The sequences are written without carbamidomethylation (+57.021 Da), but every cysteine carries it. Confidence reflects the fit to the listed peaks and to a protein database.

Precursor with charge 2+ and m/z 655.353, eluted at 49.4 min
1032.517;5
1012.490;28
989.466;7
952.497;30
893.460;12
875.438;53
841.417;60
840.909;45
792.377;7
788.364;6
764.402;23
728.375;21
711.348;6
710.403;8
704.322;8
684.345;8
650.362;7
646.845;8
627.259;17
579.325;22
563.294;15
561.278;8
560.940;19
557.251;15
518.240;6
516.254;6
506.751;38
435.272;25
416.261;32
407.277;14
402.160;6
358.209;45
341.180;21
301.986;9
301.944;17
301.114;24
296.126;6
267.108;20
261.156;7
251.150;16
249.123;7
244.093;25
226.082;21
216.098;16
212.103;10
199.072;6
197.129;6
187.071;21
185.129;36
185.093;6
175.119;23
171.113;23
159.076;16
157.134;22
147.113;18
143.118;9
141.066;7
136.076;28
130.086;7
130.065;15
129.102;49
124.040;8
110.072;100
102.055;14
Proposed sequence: ALLHFQQNPNK (secure)
Share of listed intensity explained: 48%; Cleavages seen: 8 of 10; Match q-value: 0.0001; Residues the ladder does not order: A1-L2, Q7-N8
Ion assignments:
y1+: 147.113
y2+: 261.156
y3+: 358.209
y6+: 728.375
y7+: 875.438
y8+: 1012.490
y8++: 506.751
y9++: 563.294
b2+: 185.129
b4+: 435.272
b6+: 710.403
b8+: 952.497
y1-H2O+: 129.102
y1-NH3+: 130.086
y3-NH3+: 341.180
y6-NH3+: 711.348
b9-NH3+: 1032.517
a2+: 157.134
a4+: 407.277
p-NH3++: 646.845
int. NP: 212.103
int. LH: 251.150
int. FQQN: 518.240
imm(H): 110.072

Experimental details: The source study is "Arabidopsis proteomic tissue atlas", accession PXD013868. This sample is of Arabidopsis thaliana origin. The sample: strain: Columbia-0; genotype: wild type. Proteins were digested with trypsin. MS/MS on Q Exactive HF, fragmentation by HCD.